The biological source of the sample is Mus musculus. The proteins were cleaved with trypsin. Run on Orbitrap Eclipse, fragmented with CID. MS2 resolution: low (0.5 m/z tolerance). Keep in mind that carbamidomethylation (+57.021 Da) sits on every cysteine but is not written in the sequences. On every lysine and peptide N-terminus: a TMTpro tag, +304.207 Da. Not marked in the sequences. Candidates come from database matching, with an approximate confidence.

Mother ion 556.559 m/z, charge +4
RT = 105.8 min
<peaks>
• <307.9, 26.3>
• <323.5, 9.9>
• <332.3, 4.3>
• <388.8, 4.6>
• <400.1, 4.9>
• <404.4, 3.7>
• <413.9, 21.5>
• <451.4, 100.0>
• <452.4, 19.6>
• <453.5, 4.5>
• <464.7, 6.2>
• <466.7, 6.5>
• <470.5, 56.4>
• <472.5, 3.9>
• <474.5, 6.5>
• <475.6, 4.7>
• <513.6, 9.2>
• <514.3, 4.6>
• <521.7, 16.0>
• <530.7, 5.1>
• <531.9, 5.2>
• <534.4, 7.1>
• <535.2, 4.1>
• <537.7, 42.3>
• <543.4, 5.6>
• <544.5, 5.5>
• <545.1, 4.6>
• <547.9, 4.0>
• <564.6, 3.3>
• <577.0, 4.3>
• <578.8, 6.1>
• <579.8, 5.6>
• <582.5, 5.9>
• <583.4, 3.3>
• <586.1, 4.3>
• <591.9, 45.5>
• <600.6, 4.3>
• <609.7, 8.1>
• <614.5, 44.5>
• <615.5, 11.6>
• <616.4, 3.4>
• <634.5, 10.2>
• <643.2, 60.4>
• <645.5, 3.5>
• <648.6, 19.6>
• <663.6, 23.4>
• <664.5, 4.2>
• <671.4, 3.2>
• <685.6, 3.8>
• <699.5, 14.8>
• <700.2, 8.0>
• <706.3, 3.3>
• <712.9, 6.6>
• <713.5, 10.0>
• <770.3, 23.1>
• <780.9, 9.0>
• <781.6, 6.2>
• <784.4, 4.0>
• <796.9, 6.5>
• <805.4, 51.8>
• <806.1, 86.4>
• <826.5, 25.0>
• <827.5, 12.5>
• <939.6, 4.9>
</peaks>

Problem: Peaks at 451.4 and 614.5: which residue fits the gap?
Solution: The spacing comes out at 163.1. That corresponds to tyrosine (Y), residue mass 163.1.

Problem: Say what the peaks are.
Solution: y1 +K 451.4; y2 +Y 614.5; y2²⁺ 307.9; y3 +A 685.6; y6²⁺ +IEN 521.7; y7²⁺ +D 578.8; y8²⁺ +Q 643.2; y9²⁺ +L 699.5; y10²⁺ +Y 780.9; b1 +V 404.4; b4 +TSA 663.6; b5 +Y 826.5; b5²⁺ 413.9; b6 +L 939.6; b6²⁺ 470.5; b8²⁺ +QD 591.9; b9²⁺ +I 648.6; b11²⁺ +EN 770.3; b12²⁺ +A 805.4; b4-H2O 645.5; y1+i 452.4; y2+i 615.5; b4+i 664.5; b5+i 827.5

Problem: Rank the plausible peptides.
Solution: {"VTSAYLQDIENAYK": "confident, 99%"}